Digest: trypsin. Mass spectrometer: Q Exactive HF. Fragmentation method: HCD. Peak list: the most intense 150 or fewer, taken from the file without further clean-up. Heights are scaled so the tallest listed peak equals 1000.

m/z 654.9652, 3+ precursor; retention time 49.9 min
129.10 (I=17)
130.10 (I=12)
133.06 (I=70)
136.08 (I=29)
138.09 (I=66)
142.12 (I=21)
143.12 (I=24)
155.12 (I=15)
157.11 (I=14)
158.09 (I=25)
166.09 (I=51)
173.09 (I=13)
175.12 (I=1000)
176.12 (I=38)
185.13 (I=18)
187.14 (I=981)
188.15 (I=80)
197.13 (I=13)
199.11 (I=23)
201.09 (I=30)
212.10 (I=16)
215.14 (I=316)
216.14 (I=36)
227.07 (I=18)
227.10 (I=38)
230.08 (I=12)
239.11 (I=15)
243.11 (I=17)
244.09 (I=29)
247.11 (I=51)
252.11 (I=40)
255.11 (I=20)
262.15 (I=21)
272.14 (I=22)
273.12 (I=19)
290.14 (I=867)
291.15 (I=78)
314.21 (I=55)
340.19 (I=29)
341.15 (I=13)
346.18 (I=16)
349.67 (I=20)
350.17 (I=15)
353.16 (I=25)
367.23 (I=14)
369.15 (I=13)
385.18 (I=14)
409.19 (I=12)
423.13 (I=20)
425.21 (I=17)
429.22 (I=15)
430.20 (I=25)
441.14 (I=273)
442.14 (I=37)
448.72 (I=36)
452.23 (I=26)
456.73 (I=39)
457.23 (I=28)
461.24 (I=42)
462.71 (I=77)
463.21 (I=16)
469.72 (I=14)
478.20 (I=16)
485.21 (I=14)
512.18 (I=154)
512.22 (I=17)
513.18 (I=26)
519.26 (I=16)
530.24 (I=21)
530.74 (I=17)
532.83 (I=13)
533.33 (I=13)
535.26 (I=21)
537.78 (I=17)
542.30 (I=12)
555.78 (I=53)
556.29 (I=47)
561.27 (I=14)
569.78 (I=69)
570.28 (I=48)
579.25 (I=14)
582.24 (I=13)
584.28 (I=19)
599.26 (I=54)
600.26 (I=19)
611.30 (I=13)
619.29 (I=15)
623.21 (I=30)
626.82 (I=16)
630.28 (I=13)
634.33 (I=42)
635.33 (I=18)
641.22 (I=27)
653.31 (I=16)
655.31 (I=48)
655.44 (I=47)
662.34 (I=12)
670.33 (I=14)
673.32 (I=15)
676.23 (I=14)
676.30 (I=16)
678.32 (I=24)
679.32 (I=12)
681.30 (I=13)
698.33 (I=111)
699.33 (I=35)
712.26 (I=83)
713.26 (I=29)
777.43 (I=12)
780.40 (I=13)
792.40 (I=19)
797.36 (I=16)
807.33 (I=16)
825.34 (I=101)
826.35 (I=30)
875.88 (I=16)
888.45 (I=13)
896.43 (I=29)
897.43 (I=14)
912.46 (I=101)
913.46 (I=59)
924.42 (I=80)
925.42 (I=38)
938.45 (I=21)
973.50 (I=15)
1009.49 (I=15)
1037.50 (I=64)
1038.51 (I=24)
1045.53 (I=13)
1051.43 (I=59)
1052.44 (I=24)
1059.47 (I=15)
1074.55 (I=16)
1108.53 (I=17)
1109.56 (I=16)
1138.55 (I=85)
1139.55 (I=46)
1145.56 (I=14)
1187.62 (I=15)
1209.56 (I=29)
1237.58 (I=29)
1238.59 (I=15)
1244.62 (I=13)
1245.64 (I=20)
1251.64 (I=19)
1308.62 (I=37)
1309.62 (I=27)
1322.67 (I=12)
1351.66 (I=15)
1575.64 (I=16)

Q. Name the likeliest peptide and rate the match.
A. TIVM(ox)VTHNPELAEAC(triox)DR
Confidence: 0.90

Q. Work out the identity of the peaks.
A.
  157.11 y(1)-H2O
  158.09 y(1)-NH3
  173.09 internal-AE-CO
  175.12 y(1)
  176.12 y(1) M+1
  185.13 internal-LA
  187.14 a(2)
  188.15 a(2) M+1
  197.13 b(2)-H2O
  199.11 internal-PE-CO
  201.09 internal-AE
  212.10 internal-NP
  215.14 b(2)
  216.14 b(2) M+1
  227.10 internal-PE
  239.11 internal-TH
  247.11 internal-VM(ox)
  252.11 internal-HN
  272.14 y(2)-H2O
  273.12 y(2)-NH3
  290.14 y(2)
  291.15 y(2) M+1
  314.21 b(3)
  340.19 internal-PEL
  341.15 internal-NPE
  346.18 internal-VM(ox)V
  353.16 internal-THN
  423.13 y(3)-H2O
  441.14 y(3)
  442.14 y(3) M+1
  452.23 internal-VTHN
  456.73 b(8)++
  457.23 b(8)++ M+1
  461.24 b(4)
  478.20 internal-HNPE
  485.21 internal-M(ox)VTH
  512.18 y(4)
  513.18 y(4) M+1
  542.30 b(5)-H2O
  561.27 b(10)-NH3++
  569.78 b(10)++
  570.28 b(10)++ M+1
  611.30 internal-PELAEA
  623.21 y(5)-H2O
  641.22 y(5)
  712.26 y(6)
  713.26 y(6) M+1
  780.40 b(7)-H2O
  807.33 y(7)-H2O
  825.34 y(7)
  826.35 y(7) M+1
  912.46 b(8)
  913.46 b(8) M+1
  1051.43 y(9)
  1052.44 y(9) M+1
  1074.55 b(10)-CH4SO
  1138.55 b(10)
  1139.55 b(10) M+1
  1251.64 b(11)
  1322.67 b(12)

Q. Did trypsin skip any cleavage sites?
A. No site was missed.

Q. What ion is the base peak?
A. m/z 175.12 is due to y(1), that is, the last residue (R), charge 1+.

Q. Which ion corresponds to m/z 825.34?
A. The peak at m/z 825.34 is the ion y(7), which here means the last 7 residues (LAEACDR), charge 1+.

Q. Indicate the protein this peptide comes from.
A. ABC efflux transporter, ATP-binding protein (NVIE_028580, A0A060HVQ3), residues 215 to 231.